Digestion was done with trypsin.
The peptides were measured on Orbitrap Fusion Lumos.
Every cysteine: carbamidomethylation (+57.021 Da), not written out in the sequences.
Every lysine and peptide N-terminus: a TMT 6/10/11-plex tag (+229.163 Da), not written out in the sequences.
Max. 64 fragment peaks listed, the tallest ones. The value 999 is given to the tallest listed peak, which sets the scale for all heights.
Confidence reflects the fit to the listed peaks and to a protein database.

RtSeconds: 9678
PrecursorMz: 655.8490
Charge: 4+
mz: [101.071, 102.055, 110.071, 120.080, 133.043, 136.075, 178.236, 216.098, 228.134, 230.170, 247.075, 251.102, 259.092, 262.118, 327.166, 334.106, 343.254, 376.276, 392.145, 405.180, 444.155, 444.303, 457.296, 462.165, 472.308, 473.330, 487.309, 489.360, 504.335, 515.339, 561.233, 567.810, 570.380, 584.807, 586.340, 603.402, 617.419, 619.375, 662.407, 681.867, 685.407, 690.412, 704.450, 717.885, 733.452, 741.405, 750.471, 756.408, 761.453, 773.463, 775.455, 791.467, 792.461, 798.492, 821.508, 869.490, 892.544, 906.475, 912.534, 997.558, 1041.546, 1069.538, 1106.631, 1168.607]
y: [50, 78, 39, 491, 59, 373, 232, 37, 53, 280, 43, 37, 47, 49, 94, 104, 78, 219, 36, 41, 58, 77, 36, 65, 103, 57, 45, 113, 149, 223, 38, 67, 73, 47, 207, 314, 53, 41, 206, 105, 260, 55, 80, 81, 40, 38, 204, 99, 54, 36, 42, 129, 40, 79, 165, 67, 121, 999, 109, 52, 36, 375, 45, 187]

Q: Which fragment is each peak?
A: 101.071 = imm. Q, 102.055 = imm. E, 120.080 = imm. F, 136.075 = imm. Y, 216.098 = internal-QS, 228.134 = internal-VQ, 230.170 = cleaved tag, 247.075 = internal-MD, 262.118 = internal-FN, 334.106 = internal-SMD, 343.254 = b1, 392.145 = internal-FED, 444.303 = b2, 462.165 = internal-QSMD, 472.308 = internal-NK, 489.360 = y2, 515.339 = b3, 603.402 = y3, 619.375 = internal-FNK, 662.407 = b4, 690.412 = internal-AFNK, 717.885 = y11-18^2, 750.471 = y4, 821.508 = y5, 892.544 = y6, 906.475 = b6, 1041.546 = a7, 1069.538 = b7, 1106.631 = y8, 1168.607 = b8

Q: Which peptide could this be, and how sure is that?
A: ITAFEDYVQSMDVAAFNKI - 99%

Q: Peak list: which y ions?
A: y2, y3, y4, y5, y6 and y8.

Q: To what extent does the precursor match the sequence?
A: The calculated m/z comes out at 655.8488, for an error of +0.3 ppm.

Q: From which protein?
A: Elongation factor 1-beta (EEF1B2, A0ABI7ZC41), residues 207 to 225.

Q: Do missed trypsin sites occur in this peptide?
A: 1 (after K18).